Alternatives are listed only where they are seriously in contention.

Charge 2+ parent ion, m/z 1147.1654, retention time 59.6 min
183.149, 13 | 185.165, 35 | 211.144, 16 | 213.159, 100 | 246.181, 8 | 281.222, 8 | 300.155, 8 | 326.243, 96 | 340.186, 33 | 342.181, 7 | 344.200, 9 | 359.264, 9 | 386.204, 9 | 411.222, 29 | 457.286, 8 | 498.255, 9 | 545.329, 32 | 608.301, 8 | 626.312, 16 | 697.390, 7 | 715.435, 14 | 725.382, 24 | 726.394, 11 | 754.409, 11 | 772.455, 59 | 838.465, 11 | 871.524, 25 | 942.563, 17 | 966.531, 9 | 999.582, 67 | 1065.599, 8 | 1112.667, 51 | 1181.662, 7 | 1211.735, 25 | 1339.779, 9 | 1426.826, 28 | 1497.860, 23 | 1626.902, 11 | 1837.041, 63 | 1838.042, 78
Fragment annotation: 246.18 y2; 359.26 y3; 545.33 y5; 715.44 y7; 772.46 y8; 871.52 y9; 942.56 y10; 999.58 y11; 1112.67 y12; 1211.74 y13; 1426.83 y15; 1497.86 y16; 1626.90 y17; 1837.04 y19; 213.16 b2; 326.24 b3; 457.29 b4; 1181.66 b11; 185.17 a2; 183.15 PL-CO internal; 211.14 PL internal; 300.16 IGE internal; 340.19 PLE internal; 342.18 LMP internal; 386.20 ASQV internal; 411.22 PLEA internal; 498.26 PLEAS internal; 626.31 PLEASQ internal; 1838.04 y19 M+1
ID: VILMPLEASQVIGAVGGIGEIVK
Confidence: 99%
Mods: none
Elemental formula: C104H181N25O30S
Precursor mass error: +1.6 ppm
Share of listed intensity explained: 89%
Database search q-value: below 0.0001

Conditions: enzyme=trypsin. Acquisition instrument: Q Exactive.